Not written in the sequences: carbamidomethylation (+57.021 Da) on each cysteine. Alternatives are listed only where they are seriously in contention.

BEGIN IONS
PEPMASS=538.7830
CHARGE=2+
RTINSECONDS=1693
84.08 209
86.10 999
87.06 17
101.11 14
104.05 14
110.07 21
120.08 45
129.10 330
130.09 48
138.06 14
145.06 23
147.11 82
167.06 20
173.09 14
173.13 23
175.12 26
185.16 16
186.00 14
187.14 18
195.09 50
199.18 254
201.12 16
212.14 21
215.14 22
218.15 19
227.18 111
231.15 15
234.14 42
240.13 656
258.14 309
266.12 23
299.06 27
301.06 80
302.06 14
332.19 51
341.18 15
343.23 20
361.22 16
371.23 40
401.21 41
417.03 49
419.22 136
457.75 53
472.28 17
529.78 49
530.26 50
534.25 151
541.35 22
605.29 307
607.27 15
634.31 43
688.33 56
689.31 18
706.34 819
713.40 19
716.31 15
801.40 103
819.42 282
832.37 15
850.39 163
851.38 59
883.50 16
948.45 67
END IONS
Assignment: GSLLTADSNAK, very strong, 99%
Chemical formula: C44H77N13O18; Calculated mass: 1075.5510 Da; Precursor mass error: +0.5 ppm; Intensity explained: 83%; Backbone bonds with an ion: 9 of 10; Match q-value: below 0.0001; Measured neutral mass: 1075.551 Da
Annotated peaks: 84.08 = immonium K-NH3 | 86.10 = immonium L/I | 87.06 = immonium N | 101.11 = immonium K | 129.10 = y1-H2O | 130.09 = y1-NH3 | 145.06 = b2 | 147.11 = y1 | 173.09 = internal TA | 187.14 = internal LT-CO | 199.18 = internal LL-CO | 201.12 = y2-NH3 | 215.14 = internal LT | 218.15 = y2 | 227.18 = internal LL | 240.13 = b3-H2O | 258.14 = b3 | 332.19 = y3 | 371.23 = b4 | 401.21 = y4-H2O | 419.22 = y4 | 457.75 = y9-H2O++ | 472.28 = b5 | 529.78 = p-H2O++ | 530.26 = p-NH3++ | 534.25 = y5 | 605.29 = y6 | 688.33 = y7-H2O | 689.31 = y7-NH3 | 706.34 = y7 | 819.42 = y8

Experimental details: Taxonomy: Nasonia vitripennis. Proteins were digested with trypsin. For these measurements the instrument was Q Exactive HF.